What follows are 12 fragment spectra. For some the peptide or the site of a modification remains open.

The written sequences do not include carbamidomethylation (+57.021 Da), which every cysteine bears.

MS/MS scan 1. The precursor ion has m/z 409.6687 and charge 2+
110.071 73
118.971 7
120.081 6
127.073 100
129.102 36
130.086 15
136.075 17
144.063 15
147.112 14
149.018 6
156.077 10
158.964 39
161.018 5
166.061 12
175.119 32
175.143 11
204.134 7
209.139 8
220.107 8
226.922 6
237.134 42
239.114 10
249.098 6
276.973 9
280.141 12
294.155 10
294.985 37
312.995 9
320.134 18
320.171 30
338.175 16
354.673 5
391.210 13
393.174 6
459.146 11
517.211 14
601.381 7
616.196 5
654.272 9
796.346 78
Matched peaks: no assignments
Putative IDs: no confident match
Precursor neutral mass: 817.323 Da

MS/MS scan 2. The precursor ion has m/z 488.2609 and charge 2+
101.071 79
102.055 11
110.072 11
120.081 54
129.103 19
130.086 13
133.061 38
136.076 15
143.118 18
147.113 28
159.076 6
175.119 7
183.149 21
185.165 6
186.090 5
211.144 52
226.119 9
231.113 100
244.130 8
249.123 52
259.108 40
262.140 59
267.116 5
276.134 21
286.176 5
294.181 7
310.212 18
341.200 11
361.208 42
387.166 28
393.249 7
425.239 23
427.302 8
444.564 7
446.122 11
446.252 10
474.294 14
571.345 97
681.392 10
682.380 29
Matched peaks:
361.208 → y3
474.294 → y4
571.345 → y5
286.176 → y5²⁺
682.380 → y6-H2O
102.055 → Imm-E
Putative IDs:
1. CLEPLVSR via the M+2 peak (0.99)
Molecular formula: C41H72N12O13S
Matched intensity: 20%
Precursor neutral mass: 974.507 Da (M+2 peak)

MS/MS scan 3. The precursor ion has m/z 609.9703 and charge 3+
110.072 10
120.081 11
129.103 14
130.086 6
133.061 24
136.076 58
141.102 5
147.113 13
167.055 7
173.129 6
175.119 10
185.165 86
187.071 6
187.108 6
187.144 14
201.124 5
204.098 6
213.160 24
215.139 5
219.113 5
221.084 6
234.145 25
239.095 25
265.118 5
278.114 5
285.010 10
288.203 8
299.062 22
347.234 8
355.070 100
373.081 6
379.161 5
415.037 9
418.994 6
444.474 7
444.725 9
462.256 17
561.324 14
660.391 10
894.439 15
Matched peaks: no assignments
Putative IDs: no reliable match
Precursor neutral mass: 1826.889 Da

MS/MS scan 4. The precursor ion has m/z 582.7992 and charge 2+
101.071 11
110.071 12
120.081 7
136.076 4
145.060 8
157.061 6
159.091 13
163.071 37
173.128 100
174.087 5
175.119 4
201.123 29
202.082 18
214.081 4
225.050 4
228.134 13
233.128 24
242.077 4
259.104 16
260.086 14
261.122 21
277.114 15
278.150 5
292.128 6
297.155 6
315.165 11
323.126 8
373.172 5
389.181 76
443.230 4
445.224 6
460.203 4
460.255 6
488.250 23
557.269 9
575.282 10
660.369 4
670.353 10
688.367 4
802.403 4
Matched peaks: no assignments
Putative IDs: no peptide assigned
Precursor neutral mass: 1163.584 Da

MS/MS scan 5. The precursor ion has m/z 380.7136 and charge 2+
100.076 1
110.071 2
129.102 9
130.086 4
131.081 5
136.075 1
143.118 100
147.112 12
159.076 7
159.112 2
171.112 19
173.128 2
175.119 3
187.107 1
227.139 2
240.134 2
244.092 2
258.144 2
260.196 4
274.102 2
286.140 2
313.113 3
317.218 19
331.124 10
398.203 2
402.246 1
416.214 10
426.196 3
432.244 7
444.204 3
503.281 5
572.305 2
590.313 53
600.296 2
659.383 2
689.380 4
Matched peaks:
147.112 → y1
260.196 → y2
317.218 → y3
432.244 → y4
503.281 → y5
590.313 → y6
171.112 → b1
258.144 → b2
444.204 → b4
129.102 → y1-H2O
130.086 → y1-NH3
572.305 → y6-H2O
240.134 → b2-H2O
426.196 → b4-H2O
143.118 → a1
416.214 → a4
131.081 → internal SA-CO
159.076 → internal SA
244.092 → internal ADG
274.102 → internal SAD
286.140 → internal DGI
331.124 → internal SADG
Putative IDs:
1. (+42.01)-KSADGIK (0.80)
2. K(+42.01)SADGIK (0.20)
Precursor neutral mass: 759.413 Da

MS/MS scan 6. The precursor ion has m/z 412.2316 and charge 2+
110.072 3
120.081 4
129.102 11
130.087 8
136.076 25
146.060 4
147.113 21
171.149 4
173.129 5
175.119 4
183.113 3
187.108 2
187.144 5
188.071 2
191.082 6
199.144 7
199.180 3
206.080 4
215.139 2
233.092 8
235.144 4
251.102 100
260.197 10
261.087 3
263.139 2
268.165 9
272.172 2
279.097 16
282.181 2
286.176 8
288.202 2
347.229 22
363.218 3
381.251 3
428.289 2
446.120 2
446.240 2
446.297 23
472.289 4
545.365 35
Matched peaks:
147.113 → y1
347.229 → y3
446.297 → y4
545.365 → y5
129.102 → y1-H2O
130.087 → y1-NH3
428.289 → y4-H2O
215.139 → y4-NH3²⁺
Putative IDs:
1. EM(+15.99)VVLSK via the M+2 peak (0.95)
Molecular formula: C35H64N8O12S
Matched intensity: 32%
Precursor neutral mass: 822.449 Da (M+2 peak)

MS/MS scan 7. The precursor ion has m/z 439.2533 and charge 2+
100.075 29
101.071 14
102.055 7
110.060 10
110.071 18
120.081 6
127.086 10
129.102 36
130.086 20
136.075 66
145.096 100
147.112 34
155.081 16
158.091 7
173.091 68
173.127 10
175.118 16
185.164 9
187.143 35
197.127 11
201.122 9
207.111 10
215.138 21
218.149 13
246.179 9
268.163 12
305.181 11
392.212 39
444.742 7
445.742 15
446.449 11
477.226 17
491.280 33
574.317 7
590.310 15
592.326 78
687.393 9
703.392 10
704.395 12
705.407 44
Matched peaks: no assignments
Putative IDs: no peptide assigned
Precursor neutral mass: 876.492 Da

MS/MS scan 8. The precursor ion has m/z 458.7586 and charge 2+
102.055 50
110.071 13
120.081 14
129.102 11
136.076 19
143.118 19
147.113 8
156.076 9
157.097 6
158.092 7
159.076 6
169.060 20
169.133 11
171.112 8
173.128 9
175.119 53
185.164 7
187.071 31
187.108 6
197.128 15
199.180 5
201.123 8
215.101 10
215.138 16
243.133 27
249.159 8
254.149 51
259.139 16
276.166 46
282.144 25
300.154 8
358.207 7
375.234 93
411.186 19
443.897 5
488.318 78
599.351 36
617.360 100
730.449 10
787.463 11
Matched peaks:
147.113 → y1
276.166 → y2
375.234 → y3
488.318 → y4
617.360 → y5
787.463 → y6
129.102 → y1-H2O
259.139 → y2-NH3
358.207 → y3-NH3
599.351 → y5-H2O
282.144 → b2-NH3
411.186 → b3-NH3
102.055 → Imm-E
143.118 → Imm-K(ac)
Putative IDs:
1. QK(+42.01)ELVEK via the M+1 peak (0.99)
Molecular formula: C40H70N10O14
Matched intensity: 58%
Precursor neutral mass: 915.503 Da (M+1 peak)

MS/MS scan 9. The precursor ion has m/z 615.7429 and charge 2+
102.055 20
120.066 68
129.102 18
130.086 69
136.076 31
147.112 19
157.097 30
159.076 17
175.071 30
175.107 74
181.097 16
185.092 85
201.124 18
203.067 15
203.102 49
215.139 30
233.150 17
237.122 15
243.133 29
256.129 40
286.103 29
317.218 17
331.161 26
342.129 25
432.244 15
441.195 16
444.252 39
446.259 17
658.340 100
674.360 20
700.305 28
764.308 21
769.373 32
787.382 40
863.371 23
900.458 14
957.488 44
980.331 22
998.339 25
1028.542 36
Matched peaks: no assignments
Putative IDs: unknown
Precursor neutral mass: 1229.471 Da

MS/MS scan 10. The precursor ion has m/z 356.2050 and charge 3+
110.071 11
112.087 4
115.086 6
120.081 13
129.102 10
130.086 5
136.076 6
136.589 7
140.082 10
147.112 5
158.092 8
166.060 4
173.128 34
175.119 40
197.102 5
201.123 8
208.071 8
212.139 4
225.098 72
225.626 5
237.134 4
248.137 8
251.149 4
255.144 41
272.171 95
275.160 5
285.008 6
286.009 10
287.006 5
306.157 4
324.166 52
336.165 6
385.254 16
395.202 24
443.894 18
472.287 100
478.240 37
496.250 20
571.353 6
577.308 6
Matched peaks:
175.119 → y1
272.171 → y2
136.589 → y2²⁺
385.254 → y3
472.287 → y4
158.092 → y1-NH3
255.144 → y2-NH3
173.128 → internal SL-CO
197.102 → internal HS-CO
201.123 → internal SL
225.098 → internal HS
395.202 → internal K(+42.01)HS
110.071 → Imm-H
112.087 → Imm-R-NH3
Putative IDs:
1. REK(+42.01)HSLPR via the M+2 peak (0.95)
2. (+42.01)-REKHSLPR via the M+2 peak (0.05)
Molecular formula: C45H77N17O13
Matched intensity: 64%
Precursor neutral mass: 1065.593 Da (M+2 peak)

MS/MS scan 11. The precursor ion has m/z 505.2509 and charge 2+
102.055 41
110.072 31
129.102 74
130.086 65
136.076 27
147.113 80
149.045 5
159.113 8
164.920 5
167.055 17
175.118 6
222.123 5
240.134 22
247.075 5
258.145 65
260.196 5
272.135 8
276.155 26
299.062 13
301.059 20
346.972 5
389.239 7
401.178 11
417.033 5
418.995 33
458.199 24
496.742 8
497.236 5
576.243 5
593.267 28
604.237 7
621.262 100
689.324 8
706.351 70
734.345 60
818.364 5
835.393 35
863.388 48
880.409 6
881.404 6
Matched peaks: no assignments
Putative IDs: no peptide assigned
Precursor neutral mass: 1008.487 Da

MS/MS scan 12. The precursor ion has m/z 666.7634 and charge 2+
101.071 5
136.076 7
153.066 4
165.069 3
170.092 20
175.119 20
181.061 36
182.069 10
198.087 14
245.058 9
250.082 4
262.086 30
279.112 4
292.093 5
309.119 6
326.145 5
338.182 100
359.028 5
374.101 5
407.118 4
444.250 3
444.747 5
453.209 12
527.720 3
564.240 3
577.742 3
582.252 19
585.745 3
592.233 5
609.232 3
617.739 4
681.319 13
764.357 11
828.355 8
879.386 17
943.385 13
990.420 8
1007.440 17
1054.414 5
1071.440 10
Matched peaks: no assignments
Putative IDs: unassigned
Precursor neutral mass: 1331.512 Da

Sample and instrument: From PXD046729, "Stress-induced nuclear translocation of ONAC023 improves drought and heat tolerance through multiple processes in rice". The biological source of the sample is Oryza sativa. Measurements were performed with LTQ Orbitrap Velos as the instrument.